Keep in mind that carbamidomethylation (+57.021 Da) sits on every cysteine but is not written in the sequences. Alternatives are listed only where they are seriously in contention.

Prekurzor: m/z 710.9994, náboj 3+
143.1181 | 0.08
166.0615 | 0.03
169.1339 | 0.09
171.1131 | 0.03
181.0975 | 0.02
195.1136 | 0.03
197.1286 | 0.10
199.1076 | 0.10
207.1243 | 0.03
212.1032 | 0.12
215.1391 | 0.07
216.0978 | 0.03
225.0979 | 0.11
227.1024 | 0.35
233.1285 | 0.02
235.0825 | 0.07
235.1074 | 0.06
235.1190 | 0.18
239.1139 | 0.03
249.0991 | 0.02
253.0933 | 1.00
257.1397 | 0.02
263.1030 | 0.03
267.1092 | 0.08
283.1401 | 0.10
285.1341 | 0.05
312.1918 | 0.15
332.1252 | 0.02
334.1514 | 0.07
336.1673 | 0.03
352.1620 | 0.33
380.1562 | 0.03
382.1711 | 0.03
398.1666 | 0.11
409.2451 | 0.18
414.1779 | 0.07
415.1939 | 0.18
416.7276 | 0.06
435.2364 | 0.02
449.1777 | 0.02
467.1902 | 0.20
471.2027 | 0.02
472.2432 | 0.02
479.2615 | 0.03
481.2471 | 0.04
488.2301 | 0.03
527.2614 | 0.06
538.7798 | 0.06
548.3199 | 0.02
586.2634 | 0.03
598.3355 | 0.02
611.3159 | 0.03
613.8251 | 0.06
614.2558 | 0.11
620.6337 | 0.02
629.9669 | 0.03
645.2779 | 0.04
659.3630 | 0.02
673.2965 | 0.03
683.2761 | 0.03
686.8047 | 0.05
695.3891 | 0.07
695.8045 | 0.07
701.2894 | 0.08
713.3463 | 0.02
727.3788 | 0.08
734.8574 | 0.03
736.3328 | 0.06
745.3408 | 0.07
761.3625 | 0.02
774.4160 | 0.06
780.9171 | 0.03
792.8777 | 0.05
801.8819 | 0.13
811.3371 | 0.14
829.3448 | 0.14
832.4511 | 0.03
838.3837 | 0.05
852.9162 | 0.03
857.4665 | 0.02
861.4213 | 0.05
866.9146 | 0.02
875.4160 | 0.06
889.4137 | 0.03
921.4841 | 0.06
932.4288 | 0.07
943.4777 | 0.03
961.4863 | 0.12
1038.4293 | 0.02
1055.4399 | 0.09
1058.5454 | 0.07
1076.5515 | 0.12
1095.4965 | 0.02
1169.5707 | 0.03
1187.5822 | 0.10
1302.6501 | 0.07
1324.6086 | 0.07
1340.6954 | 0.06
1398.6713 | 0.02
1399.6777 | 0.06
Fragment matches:
382.1711  y3
1076.5515  y9
538.7798  y9^2
1302.6501  y11
253.0933  b2
352.1620  b3
467.1902  b4
614.2558  b5
701.2894  b6
829.3448  b7
1055.4399  b9
645.2779  b11^2
695.8045  b12^2
745.3408  b13^2
801.8819  b14^2
875.4160  b15^2
227.1024  y2-18
961.4863  y8-18
481.2471  y8-18^2
1058.5454  y9-18
1187.5822  y10-18
235.0825  b2-18
334.1514  b3-18
449.1777  b4-18
683.2761  b6-18
811.3371  b7-18
686.8047  b12-18^2
736.3328  b13-18^2
792.8777  b14-18^2
225.0979  a2
586.2634  a5
673.2965  a6
207.1243  int. PH-28
216.0978  int. SQ
235.1074  int. FS
235.1190  int. PH
239.1139  int. HT
249.0991  int. HE-18
257.1397  int. FH-28
263.1030  int. DF
267.1092  int. HE
285.1341  int. FH
336.1673  int. PHT
414.1779  int. FHE
435.2364  int. PHTV
527.2614  int. LFHE
548.3199  int. PHTVL
695.3891  int. PHTVLF
Candidate peptides:
1) DHVDFSQPEPHTVLFHEP: 0.99
PTMs: none
Formula: C97H135N25O30
Precursor error: -2.0 ppm
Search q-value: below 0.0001
Protein: Semaphorin-7A (Sema7a, Q9QUR8)
Taxon: Mus musculus
Residues the ladder does not order: D1-H2, P8-E9, P10-H11, H16-P18

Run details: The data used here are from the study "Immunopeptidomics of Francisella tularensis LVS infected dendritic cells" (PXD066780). No protease digestion was performed before the peptides were measured. For these measurements the instrument was Q Exactive.